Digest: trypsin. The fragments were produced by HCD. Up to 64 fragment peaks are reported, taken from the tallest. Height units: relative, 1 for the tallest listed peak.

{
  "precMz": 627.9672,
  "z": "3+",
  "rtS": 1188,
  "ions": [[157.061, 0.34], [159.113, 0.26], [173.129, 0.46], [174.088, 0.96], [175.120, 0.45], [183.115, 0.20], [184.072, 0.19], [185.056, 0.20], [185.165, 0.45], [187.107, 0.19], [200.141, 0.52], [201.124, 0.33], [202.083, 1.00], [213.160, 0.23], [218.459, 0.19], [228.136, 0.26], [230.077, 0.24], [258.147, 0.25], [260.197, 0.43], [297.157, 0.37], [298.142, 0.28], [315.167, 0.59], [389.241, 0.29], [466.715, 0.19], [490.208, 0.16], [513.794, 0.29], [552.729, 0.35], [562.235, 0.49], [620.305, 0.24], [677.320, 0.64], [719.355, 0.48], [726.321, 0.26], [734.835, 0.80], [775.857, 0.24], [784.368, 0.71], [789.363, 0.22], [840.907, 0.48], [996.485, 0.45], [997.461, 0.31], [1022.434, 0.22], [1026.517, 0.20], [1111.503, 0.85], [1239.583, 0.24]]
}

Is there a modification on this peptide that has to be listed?
No reportable modification.

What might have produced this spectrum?
1) NSLVDNKDYNNSEELK [99%]

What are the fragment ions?
y2+ 260.20; y3+ 389.24; y6+ 719.36; y9+ 1111.50; y10+ 1239.58; y10++ 620.31; y11++ 677.32; y12++ 734.84; y13++ 784.37; y14++ 840.91; b2+ 202.08; b3+ 315.17; y12-NH3++ 726.32; y13-NH3++ 775.86; b2-H2O+ 184.07; b2-NH3+ 185.06; b3-H2O+ 297.16; b3-NH3+ 298.14; a2+ 174.09; int SL-CO 173.13; int SL-H2O 183.12; int LV-CO 185.17; int SL 201.12; int LV 213.16; int DN 230.08

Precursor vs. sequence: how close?
+2.4 ppm, based on a calculated m/z of 627.9657.

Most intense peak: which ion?
m/z 202.083 corresponds to b2+, i.e. the first 2 residues (NS), charge 1+.

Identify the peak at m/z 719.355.
The ion at m/z 719.355 is y6+, corresponding to the last 6 residues (NSEELK), charge 1+.